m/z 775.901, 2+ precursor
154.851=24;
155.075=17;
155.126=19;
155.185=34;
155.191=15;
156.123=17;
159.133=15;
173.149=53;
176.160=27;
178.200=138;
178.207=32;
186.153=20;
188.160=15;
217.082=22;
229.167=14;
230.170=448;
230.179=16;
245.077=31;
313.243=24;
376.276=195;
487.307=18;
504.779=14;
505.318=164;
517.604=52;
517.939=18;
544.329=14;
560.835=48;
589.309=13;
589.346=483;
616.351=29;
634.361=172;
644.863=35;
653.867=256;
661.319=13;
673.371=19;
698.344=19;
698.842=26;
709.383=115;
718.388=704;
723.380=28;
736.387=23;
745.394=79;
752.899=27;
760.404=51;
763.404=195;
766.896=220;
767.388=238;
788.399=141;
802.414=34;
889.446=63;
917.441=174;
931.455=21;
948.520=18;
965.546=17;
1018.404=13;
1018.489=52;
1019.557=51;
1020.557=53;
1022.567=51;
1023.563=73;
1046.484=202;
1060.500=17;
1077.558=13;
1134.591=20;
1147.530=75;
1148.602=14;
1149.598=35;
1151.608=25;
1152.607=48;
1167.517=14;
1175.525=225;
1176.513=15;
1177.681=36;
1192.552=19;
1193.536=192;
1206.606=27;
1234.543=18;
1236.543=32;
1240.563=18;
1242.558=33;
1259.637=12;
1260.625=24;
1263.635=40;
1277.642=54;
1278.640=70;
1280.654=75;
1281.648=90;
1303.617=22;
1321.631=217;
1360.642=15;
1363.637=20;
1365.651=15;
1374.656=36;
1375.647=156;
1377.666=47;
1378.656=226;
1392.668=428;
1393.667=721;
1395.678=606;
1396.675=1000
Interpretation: DEEGK[+229.1629]EEEK[+229.1629] (confidence 99%)
Mods: a TMT 6/10/11-plex tag on K5 and a TMT 6/10/11-plex tag on K9; Calculated monoisotopic mass: 1549.7877 Da; Intensity explained: 45%; Bond coverage: 8 of 8; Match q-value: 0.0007; Protein: Calnexin (Canx, P35564); Location: 527-535; Neutral mass: 1549.787 Da; Residues the ladder does not order: none
Peak annotations:
- 376.276: y1
- 505.318: y2
- 634.361: y3
- 763.404: y4
- 560.835: y5++
- 1177.681: y6
- 589.346: y6++
- 653.867: y7++
- 718.388: y8++
- 245.077: b2
- 788.399: b5
- 917.441: b6
- 1046.484: b7
- 1175.525: b8
- 487.307: y2-H2O
- 616.351: y3-H2O
- 745.394: y4-H2O
- 644.863: y7-H2O++
- 709.383: y8-H2O++
- 217.082: a2
- 760.404: a5
- 889.446: a6
- 1018.489: a7
- 1147.530: a8
- 766.896: precursor-H2O++
- 767.388: precursor-NH3++
- 544.329: EGK[+229.1629] internal
- 673.371: EEGK[+229.1629] internal
- 230.170: cleaved tag

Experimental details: Sample origin: Mus musculus. The sample: run type: fraction series; material: liver; genotype: Hlcs floxed; time: 24 h fasted; tmt mix: eGFP-injected control and iCre-injected Hlcs liver knockout; fraction: 20. Digestion was done with trypsin. Acquired on Orbitrap Fusion Lumos with HCD.